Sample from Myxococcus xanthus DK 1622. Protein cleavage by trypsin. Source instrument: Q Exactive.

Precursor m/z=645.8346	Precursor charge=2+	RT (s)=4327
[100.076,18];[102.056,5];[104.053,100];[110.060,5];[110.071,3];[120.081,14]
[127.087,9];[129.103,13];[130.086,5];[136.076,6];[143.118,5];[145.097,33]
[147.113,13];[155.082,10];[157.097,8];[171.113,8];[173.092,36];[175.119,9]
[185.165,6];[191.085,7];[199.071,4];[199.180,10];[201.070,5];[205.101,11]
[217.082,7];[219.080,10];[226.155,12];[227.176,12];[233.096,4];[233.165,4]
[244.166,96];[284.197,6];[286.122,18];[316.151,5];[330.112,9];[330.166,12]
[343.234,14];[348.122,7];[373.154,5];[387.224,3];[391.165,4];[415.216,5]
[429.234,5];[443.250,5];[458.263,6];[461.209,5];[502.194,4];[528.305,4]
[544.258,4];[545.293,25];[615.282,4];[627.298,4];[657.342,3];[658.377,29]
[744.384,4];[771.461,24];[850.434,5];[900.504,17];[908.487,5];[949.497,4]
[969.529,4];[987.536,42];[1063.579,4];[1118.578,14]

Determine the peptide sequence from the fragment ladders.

The precursor sits at m/z 645.8346 with charge 2+, so the neutral mass is 1289.655 Da.

Beginning at water plus a proton (19.018), read the y ions from the C-terminus:
y1 147.113: +128.095 = K
y2 244.166: +97.053 = P
y3 343.234: +99.068 = V
y4 458.263: +115.029 = D
y5 545.293: +87.030 = S
y6 658.377: +113.084 = L/I
y7 771.461: +113.084 = L/I
y8 900.504: +129.043 = E
y9 987.536: +87.032 = S
y10 1118.578: +131.042 = M
From the last y ion to the whole peptide (MH+): 172.08 = tentatively A + T, order unknown

b series, reading in from the N-terminus, initial value a proton (1.007):
b2 173.092: +172.085 = tentatively A + T, order unknown
b4 391.165: +218.073 = tentatively A + M(+15.99), or M + S, order unknown

Reading, N- to C-terminus: [172.085]MSELLSDVPK (unresolved stretches are given as masses). L is written for L/I.

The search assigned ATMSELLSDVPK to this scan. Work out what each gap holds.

172.085 Da is AT, whose residues add up to 172.085.
The peptide's calculated mass is 1289.654 Da.

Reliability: 0.99
Matched peaks: 102.06 is imm E; 104.05 is imm M; 129.10 is y1-H2O; 130.09 is y1-NH3; 145.10 is a2; 147.11 is y1; 155.08 is b2-H2O; 173.09 is b2; 191.09 is int MS-CO; 199.07 is int SE-H2O; 199.18 is int LL-CO; 201.07 is int MS-H2O; 205.10 is int TM-CO; 217.08 is int SE; 219.08 is int MS; 226.16 is y2-H2O; 227.18 is int LL; 233.10 is int TM; 244.17 is y2; 286.12 is b3-H2O; 316.15 is int LSD; 330.11 is int MSE-H2O; 330.17 is int SEL; 343.23 is y3; 348.12 is int MSE; 373.15 is b4-H2O; 391.17 is b4; 415.22 is int LSDV; 429.23 is int LLSD; 443.25 is int SELL; 458.26 is y4; 461.21 is int MSEL; 502.19 is b5-H2O; 545.29 is y5; 615.28 is b6-H2O; 658.38 is y6; 771.46 is y7; 900.50 is y8; 969.53 is y9-H2O; 987.54 is y9; 1118.58 is y10